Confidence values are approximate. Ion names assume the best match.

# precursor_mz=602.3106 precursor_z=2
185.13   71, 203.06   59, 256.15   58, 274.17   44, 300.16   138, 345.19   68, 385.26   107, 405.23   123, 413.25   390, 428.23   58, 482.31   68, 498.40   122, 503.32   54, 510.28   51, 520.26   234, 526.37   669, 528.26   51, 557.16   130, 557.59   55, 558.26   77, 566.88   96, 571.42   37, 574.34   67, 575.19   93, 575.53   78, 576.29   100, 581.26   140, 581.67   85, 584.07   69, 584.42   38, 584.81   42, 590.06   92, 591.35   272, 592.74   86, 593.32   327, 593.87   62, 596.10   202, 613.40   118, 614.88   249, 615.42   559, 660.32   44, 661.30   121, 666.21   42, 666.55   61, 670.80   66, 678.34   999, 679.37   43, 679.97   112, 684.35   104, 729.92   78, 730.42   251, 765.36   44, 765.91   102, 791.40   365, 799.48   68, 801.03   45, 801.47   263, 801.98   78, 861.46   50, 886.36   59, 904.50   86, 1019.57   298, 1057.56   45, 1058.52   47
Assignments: 185.13 -> b2, 300.16 -> b3, 385.26 -> a4, 405.23 -> y4, 413.25 -> b4, 498.40 -> a5, 503.32 -> y5-NH3, 510.28 -> y10^2+, 520.26 -> y5, 526.37 -> b5, 566.88 -> y11^2+, 574.34 -> y6-NH3, 591.35 -> y6, 593.32 -> precursor-H2O^2+, 613.40 -> b6, 660.32 -> y7-H2O, 661.30 -> y7-NH3, 666.55 -> b7-H2O, 678.34 -> y7, 679.37 -> y7 isotope, 684.35 -> b7, 791.40 -> y8, 799.48 -> b8, 904.50 -> y9, 1019.57 -> y10, 1057.56 -> b11
Top candidate: AIDLLSADSGNK 99%
Modified residues: none | Explained intensity: 57% | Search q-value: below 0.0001 | Source protein: UDP-N-acetylglucosamine--peptide N-acetylglucosaminyltransferase SPINDLY (AB1Y20_001486, A0AB34K8I6) | Location: 88-99

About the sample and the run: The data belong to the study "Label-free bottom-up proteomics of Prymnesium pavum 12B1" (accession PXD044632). Organism(s): Prymnesium parvum. Experimental condition: strain: 12B1; material: lyophilized cell pellet; extract: tryptic peptides (urea/SDS lysate). Digest: trypsin. The measurements used Orbitrap Fusion as the mass spectrometer and CID for fragmentation. Fragment masses are of low resolution, good to about 0.5 m/z.